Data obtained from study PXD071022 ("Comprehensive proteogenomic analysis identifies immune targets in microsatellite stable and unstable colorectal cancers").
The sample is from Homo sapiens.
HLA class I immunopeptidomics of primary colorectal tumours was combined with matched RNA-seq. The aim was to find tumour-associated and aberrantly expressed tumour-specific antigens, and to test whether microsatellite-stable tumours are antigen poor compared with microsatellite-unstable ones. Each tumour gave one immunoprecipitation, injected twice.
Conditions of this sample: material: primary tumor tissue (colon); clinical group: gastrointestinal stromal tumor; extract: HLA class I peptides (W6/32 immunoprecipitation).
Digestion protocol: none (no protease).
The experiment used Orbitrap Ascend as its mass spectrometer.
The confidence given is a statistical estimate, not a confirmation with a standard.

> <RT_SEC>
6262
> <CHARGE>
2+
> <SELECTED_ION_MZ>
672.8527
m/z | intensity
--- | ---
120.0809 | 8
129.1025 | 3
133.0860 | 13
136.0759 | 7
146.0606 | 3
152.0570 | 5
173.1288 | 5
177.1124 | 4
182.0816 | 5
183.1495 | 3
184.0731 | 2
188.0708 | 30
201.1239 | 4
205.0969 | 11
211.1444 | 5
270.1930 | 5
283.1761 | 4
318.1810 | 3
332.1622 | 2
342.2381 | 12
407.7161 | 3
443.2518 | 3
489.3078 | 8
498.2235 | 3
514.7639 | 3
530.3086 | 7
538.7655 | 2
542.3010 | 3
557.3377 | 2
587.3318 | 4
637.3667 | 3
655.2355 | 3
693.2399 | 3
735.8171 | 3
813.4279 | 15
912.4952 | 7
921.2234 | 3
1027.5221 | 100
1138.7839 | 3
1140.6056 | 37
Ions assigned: y1 205.0969, y2 318.1810, b2 270.1930, b4 530.3086, b5 587.3318, b7 813.4279, b8 912.4952, b9 1027.5221, b10 1140.6056, int LP-CO 183.1495, int LP 211.1444, immonium Y 136.0759
Best hit: RLPYGPEVDIW
Estimated probability: 0.99
Molecular formula: C64H93N15O17 | Error: +2.6 ppm | Backbone bonds with an ion: 7 of 10 | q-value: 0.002 | Taxon: Homo sapiens | Precursor neutral mass: 1343.691 Da